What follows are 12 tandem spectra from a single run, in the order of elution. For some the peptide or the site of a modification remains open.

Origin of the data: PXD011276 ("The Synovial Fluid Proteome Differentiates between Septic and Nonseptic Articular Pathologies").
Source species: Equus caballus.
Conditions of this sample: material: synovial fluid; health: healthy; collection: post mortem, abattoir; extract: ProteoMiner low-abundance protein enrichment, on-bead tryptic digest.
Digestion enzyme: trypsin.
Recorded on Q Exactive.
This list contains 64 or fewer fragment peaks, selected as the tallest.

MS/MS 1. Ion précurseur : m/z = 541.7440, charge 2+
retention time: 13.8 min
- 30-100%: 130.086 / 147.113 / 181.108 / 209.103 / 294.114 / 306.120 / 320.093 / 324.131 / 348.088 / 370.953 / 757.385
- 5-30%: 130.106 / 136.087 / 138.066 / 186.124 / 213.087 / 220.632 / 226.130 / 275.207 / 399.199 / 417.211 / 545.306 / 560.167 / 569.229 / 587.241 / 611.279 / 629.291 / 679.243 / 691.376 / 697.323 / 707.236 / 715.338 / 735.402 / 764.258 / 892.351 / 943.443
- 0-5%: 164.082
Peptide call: HADPDFTKK plus an aluminium ion in place of three protons (+23.958 Da), site not determined (0.90)
Protein match: Inter-alpha-trypsin inhibitor heavy chain 2 (ITIH2, F7DAF6)
Labelled peaks: 147.113: y1+, 275.207: y2+, 735.402: y6+, 209.103: b2+, 348.088: b3+, 560.167: b5+, 707.236: b6+, 130.086: y1-NH3+, 181.108: a2+, 320.093: a3+, 679.243: a6+, 213.087: int(PD)

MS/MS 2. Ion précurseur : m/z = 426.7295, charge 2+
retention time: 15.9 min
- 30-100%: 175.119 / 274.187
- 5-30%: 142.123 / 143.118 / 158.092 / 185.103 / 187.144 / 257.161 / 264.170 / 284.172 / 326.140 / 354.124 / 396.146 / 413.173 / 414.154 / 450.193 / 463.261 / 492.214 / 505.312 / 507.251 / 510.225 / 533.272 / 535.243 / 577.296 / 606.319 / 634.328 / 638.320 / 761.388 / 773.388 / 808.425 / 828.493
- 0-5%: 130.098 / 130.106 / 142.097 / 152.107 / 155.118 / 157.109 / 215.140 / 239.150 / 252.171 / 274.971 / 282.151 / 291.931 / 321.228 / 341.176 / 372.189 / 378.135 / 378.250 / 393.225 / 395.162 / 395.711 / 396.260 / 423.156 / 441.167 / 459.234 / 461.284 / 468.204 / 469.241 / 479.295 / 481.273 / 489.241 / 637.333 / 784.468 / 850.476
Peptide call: TIKPDVR plus an aluminium ion in place of three protons (+23.958 Da), site not determined (0.90)
Protein match: Fibronectin (FN1, Q28377)
Labelled peaks: 175.119: y1+, 274.187: y2+, 413.173: y3+, 510.225: y4+, 638.320: y5+, 215.140: b2+, 157.109: y1-H2O+, 158.092: y1-NH3+, 257.161: y2-NH3+, 395.162: y3-H2O+, 396.146: y3-NH3+, 492.214: y4-H2O+, 187.144: a2+

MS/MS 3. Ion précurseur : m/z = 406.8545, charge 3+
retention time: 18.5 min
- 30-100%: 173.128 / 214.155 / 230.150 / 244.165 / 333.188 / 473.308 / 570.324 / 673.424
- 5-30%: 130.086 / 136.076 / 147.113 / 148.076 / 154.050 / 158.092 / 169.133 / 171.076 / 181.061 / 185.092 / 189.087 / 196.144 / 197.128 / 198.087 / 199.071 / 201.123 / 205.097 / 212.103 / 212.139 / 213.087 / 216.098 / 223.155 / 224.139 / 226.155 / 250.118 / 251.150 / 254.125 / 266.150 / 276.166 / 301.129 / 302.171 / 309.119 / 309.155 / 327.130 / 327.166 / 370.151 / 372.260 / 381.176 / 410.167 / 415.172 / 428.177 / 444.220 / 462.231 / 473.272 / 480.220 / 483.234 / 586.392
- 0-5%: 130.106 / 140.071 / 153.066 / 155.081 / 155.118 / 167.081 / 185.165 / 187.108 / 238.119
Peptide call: (cam)-GYHLNDEGTR (0.25); GYH(cam)LNDEGTR (0.10)
These differ only in where the modification sits.
Labelled peaks, assuming the first: 276.166: y2+, 333.188: y3+, 462.231: y4+, 415.172: b3+, 158.092: y1-NH3+, 444.220: y4-H2O+, 250.118: a2+, 136.076: immonium Y

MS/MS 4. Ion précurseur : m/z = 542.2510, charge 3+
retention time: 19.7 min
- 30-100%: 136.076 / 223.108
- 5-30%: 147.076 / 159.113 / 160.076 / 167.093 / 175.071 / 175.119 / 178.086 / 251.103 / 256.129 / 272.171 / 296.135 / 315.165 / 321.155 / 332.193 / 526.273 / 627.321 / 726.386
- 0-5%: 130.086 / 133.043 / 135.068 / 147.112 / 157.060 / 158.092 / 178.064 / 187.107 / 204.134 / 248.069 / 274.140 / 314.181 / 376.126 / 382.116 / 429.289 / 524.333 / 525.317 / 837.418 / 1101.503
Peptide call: SYSSVSC(cam)QVTH(cam)QGK (0.90)
Calculated mass: 1623.7311 Da
Backbone bonds with an ion: 8 of 13
Labelled peaks: 147.112: y1+, 204.134: y2+, 332.193: y3+, 526.273: y4+, 627.321: y5+, 726.386: y6+, 1101.503: y9+, 251.103: b2+, 130.086: y1-NH3+, 187.107: y2-NH3+, 314.181: y3-H2O+, 315.165: y3-NH3+, 837.418: y7-NH3+, 223.108: a2+, 147.076: int(SS-CO), 157.060: int(SS-H2O), 175.071: int(SS), 248.069: int(SC(cam)), 256.129: int(SSV-H2O), 274.140: int(SSV), 296.135: int(TH(cam)), 376.126: int(SC(cam)Q), 133.043: immonium C(cam), 136.076: immonium Y

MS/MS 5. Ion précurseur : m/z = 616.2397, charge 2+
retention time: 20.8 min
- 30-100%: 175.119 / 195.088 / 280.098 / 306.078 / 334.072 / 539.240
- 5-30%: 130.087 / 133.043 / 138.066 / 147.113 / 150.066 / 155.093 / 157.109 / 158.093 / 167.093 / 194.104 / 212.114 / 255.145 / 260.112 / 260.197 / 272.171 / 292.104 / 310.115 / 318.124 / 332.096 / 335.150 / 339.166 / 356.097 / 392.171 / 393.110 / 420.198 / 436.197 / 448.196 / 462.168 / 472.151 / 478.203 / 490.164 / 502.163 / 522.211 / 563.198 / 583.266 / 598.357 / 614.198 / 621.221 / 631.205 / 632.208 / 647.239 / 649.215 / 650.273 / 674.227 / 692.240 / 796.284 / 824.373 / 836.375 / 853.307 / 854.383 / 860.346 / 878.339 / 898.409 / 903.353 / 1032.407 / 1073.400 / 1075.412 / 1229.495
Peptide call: HGDSVEFTC(cam)R plus an aluminium ion in place of three protons (+23.958 Da), site not determined (0.90)
Protein match: Complement factor H (CFH, F7E3H8)
Labelled peaks: 175.119: y1+, 335.150: y2+, 436.197: y3+, 583.266: y4+, 898.409: y7+, 195.088: b2+, 334.072: b3+, 649.215: b6+, 796.284: b7+, 157.109: y1-H2O+, 158.093: y1-NH3+, 318.124: y2-NH3+, 502.163: b5-H2O+, 631.205: b6-H2O+, 167.093: a2+, 306.078: a3+, 621.221: a6+, 133.043: immonium C(cam)

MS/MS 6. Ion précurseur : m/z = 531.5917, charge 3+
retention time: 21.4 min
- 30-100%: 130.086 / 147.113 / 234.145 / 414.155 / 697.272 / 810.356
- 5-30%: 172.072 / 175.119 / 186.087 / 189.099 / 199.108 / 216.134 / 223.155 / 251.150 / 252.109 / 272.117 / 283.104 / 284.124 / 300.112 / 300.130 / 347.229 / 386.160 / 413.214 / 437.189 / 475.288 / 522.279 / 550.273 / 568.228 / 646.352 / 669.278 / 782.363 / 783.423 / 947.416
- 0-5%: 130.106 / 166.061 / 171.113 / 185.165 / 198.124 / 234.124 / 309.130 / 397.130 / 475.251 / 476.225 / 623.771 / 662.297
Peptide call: C(pyrocam)RNPGELHNGQISK (0.75)
Labelled peaks: 147.113: y1+, 234.145: y2+, 347.229: y3+, 475.288: y4+, 646.352: y6+, 300.112: b2+, 414.155: b3+, 568.228: b5+, 697.272: b6+, 810.356: b7+, 947.416: b8+, 623.771: b11++, 130.086: y1-NH3+, 216.134: y2-H2O+, 397.130: b3-NH3+, 272.117: a2+, 386.160: a3+, 669.278: a6+, 782.363: a7+, 172.072: int(NG), 186.087: int(GQ), 223.155: int(LH-CO), 251.150: int(LH), 252.109: int(HN), 284.124: int(PGE), 300.130: int(NGQ), 309.130: int(HNG), 413.214: int(NGQI), 437.189: int(HNGQ)

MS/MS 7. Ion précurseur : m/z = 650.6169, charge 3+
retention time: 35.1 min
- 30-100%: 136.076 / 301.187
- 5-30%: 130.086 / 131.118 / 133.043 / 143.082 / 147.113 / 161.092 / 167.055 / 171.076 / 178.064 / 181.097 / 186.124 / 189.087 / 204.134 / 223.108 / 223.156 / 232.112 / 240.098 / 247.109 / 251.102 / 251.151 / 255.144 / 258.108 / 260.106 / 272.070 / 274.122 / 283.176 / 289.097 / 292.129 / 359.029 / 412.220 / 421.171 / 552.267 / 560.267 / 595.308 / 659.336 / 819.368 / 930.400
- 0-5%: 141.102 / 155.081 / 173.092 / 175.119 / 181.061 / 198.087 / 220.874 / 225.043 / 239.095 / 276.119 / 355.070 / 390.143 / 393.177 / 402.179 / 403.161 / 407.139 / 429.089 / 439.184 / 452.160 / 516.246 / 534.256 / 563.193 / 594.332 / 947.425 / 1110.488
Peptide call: unassigned

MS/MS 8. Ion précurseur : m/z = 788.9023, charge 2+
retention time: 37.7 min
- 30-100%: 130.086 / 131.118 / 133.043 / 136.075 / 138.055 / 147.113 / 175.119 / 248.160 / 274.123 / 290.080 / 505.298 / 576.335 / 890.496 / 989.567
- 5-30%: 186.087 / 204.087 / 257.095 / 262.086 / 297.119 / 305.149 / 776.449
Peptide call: IC(cam)EGQVNSLAGSITK (0.99)
Calculated mass: 1575.7927 Da
Backbone bonds with an ion: 8 of 14
Protein match: Complement C3 (C3, F7BTW7)
Labelled peaks: 147.113: y1+, 248.160: y2+, 505.298: y5+, 576.335: y6+, 776.449: y8+, 890.496: y9+, 989.567: y10+, 274.123: b2+, 130.086: y1-NH3+, 186.087: int(GQ), 262.086: int(C(cam)E-CO), 290.080: int(C(cam)E), 133.043: immonium C(cam)

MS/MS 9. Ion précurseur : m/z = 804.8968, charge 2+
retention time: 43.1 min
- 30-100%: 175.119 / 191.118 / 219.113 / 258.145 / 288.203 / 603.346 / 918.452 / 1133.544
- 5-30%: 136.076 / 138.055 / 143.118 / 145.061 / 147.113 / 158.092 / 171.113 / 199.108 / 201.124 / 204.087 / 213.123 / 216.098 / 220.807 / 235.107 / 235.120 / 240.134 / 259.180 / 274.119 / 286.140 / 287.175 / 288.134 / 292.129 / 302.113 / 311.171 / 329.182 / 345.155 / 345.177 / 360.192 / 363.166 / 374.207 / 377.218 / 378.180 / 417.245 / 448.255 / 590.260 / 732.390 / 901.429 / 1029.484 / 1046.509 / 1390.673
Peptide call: AFSGLSQN(deam)AESVELR (0.85)
Calculated mass: 1607.7791 Da
Backbone bonds with an ion: 10 of 14
Protein match: Thrombospondin-4 (THBS4, F7E0P3)
Labelled peaks: 175.119: y1+, 288.203: y2+, 417.245: y3+, 603.346: y5+, 732.390: y6+, 918.452: y8+, 1046.509: y9+, 1133.544: y10+, 1390.673: y13+, 219.113: b2+, 363.166: b4+, 158.092: y1-NH3+, 901.429: y8-NH3+, 1029.484: y9-NH3+, 288.134: b3-H2O+, 345.155: b4-H2O+, 191.118: a2+, 143.118: int(GL-CO), 145.061: int(SG), 171.113: int(GL), 201.124: int(LS), 216.098: int(SQ), 235.107: int(FS), 240.134: int(SGL-H2O), 258.145: int(SGL), 274.119: int(FSG-H2O), 292.129: int(FSG), 311.171: int(LSQ-H2O), 329.182: int(LSQ), 345.177: int(SGLS)

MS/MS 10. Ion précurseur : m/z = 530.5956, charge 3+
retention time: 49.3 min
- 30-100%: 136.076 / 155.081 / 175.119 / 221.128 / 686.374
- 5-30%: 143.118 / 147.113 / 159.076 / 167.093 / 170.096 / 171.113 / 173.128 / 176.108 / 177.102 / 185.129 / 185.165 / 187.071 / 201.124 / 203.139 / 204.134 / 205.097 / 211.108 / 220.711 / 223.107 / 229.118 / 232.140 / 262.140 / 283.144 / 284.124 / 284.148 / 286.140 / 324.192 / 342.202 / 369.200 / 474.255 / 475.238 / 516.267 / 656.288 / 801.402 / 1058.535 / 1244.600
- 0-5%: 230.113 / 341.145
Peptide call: TFPGEGSLDGLFH(cam)R (0.75)
Labelled peaks: 175.119: y1+, 369.200: y2+, 516.267: y3+, 686.374: y5+, 801.402: y6+, 1058.535: y9+, 1244.600: y11+, 221.128: a2+, 284.124: int(PGE), 286.140: int(LDG), 341.145: int(PGEG)

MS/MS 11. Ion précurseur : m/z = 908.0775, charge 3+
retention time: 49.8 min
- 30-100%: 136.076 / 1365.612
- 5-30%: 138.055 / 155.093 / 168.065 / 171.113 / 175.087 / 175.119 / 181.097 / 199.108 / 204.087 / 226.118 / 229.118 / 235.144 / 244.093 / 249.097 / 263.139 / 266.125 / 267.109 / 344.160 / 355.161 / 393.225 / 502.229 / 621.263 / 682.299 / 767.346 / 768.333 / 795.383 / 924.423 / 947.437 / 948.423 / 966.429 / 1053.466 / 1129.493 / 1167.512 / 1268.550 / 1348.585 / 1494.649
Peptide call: HQPQ(deam)EFPTYVEPTNEEIC(cam)EAFR (0.75); HQ(deam)PQEFPTYVEPTNEEIC(cam)EAFR (0.20)
These differ only in where the modification sits.
Protein match: Vitamin D-binding protein (GC, F6T0P6)
Labelled peaks, assuming the first: 175.119: y1+, 393.225: y3+, 682.299: y5+, 795.383: y6+, 924.423: y7+, 1053.466: y8+, 1167.512: y9+, 1268.550: y10+, 1365.612: y11+, 1494.649: y12+, 266.125: b2+, 621.263: b5+, 768.333: b6+, 966.429: b8+, 1129.493: b9+, 1348.585: y11-NH3+, 249.097: b2-NH3+, 948.423: b8-H2O+, 171.113: int(PT-CO), 181.097: int(PT-H2O), 199.108: int(PT), 226.118: int(QP), 229.118: int(VE), 235.144: int(YV-CO), 244.093: int(NE), 263.139: int(YV), 355.161: int(QPQ(deam)), 136.076: immonium Y

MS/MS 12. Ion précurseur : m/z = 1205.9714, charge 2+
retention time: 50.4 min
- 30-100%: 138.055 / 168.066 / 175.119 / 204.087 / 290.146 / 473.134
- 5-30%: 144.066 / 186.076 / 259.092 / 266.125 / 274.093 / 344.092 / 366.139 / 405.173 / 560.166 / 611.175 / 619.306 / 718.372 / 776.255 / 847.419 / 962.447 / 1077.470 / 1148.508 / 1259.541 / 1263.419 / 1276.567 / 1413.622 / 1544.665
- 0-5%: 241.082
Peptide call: C(pyrocam)AEESC(cam)FMHQADDEVTLDDR (0.40)
Labelled peaks: 175.119: y1+, 290.146: y2+, 405.173: y3+, 619.306: y5+, 718.372: y6+, 847.419: y7+, 962.447: y8+, 1077.470: y9+, 1148.508: y10+, 1276.567: y11+, 1413.622: y12+, 1544.665: y13+, 344.092: b3+, 473.134: b4+, 560.166: b5+, 1263.419: b10+, 1259.541: y11-NH3+, 241.082: int(EE-H2O), 259.092: int(EE), 266.125: int(HQ)